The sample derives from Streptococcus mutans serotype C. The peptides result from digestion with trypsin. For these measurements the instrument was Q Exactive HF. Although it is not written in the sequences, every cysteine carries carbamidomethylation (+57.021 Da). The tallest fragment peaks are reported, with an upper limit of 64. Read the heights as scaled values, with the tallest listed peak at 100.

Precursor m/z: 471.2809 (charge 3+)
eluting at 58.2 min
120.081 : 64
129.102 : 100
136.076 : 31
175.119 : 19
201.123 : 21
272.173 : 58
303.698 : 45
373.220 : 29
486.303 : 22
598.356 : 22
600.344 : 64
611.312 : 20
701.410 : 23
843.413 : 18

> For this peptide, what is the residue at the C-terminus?
Arginine, i.e. R.

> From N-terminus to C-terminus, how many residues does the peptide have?
It has 12 residues.

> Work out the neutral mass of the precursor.
1410.821 Da, found by subtracting 1.00728 from the m/z and multiplying the difference by 3.

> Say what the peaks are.
y1+ = 175.12, y2+ = 272.17, y3+ = 373.22, y4+ = 486.30, y5+ = 600.34, b5+ = 598.36

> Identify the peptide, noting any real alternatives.
LKQLDLTNLTPR
How sure: 98%

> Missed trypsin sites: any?
missed=1; after K2.